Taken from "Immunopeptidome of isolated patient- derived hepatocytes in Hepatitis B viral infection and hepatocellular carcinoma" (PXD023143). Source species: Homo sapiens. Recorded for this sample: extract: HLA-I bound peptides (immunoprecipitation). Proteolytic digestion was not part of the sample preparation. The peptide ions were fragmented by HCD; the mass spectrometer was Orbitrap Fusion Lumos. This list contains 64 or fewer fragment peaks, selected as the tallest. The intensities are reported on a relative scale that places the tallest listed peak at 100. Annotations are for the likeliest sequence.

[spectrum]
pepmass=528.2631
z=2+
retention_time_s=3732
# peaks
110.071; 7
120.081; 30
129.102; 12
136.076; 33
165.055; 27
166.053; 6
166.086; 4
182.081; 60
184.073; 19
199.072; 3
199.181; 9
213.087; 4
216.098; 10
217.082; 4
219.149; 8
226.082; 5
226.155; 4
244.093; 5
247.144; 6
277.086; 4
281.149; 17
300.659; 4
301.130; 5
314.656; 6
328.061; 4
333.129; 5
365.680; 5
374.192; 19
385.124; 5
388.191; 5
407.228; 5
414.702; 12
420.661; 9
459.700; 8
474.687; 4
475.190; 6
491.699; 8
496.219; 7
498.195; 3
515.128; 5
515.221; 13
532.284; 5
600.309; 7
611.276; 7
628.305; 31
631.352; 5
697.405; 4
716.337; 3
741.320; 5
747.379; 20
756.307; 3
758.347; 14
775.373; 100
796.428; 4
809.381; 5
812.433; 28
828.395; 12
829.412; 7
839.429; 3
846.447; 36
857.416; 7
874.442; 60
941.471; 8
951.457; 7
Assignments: 182.081 y1, 281.149 y2, 697.405 y5, 812.433 y6, 941.471 y7, 244.093 b2, 515.221 b4, 628.305 b5, 314.656 b5²⁺, 775.373 b6, 388.191 b6²⁺, 874.442 b7, 226.082 b2-H2O, 498.195 b4-NH3, 611.276 b5-NH3, 758.347 b6-NH3, 857.416 b7-NH3, 216.098 a2, 600.309 a5, 747.379 a6, 846.447 a7, 219.149 internal FV-CO, 247.144 internal FV, 532.284 internal DRIF, 120.081 F immonium, 136.076 Y immonium
Likeliest peptide: NEDRIFVY [0.99]
Mods: none | Elemental formula: C48H70N12O15 | Explained intensity: 67% | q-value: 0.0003 | Protein match: E3 ubiquitin-protein ligase RNF213 (RNF213, Q63HN8) | Location: 3408-3415 | Species: Homo sapiens | Order not fixed by the main ion series: none